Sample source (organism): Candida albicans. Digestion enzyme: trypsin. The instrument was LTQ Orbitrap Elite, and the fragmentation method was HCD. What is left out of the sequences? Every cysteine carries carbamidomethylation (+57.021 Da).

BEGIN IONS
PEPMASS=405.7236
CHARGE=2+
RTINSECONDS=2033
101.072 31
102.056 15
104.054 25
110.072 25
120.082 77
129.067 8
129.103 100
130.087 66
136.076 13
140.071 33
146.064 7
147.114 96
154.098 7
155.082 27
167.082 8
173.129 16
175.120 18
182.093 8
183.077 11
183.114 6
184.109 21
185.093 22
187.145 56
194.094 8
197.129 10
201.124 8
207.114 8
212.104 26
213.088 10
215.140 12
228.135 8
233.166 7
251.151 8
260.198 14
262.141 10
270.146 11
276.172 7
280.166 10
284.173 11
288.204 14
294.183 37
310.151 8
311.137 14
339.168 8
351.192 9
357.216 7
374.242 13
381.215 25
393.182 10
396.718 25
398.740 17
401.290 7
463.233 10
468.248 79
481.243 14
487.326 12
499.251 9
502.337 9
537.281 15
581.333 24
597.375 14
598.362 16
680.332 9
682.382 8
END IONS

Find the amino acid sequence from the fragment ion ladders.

Taking the precursor at m/z 405.7236 with its charge of 2+, we get a neutral mass of 809.433 Da.

y ions, from the C-terminus, starting at water plus a proton (19.018):
y1 147.114: +128.096 = K
y2 294.183: +147.069 = F
y3 381.215: +87.032 = S
y4 468.248: +87.033 = S
y5 581.333: +113.085 = L/I
y6 682.382: +101.049 = T
What is left from the last y ion to MH+: 128.06 = Q

The peptide assignment is QTISSFK, for which the calculated mass is 809.428 Da. These steps cannot tell L from I.

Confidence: very strong, 99%
Ions assigned:
101.072: a1+
120.082: F immonium
129.103: y1-H2O+
130.087: y1-NH3+
147.114: y1+
173.129: int(IS-CO)
183.114: int(IS-H2O)
187.145: int(TI-CO)
197.129: int(TI-H2O)
201.124: int(IS)
212.104: b2-H2O+
213.088: b2-NH3+
215.140: int(TI)
276.172: y2-H2O+
294.183: y2+
381.215: y3+
396.718: prec-H2O++
468.248: y4+
499.251: b5-H2O+
581.333: y5+
682.382: y6+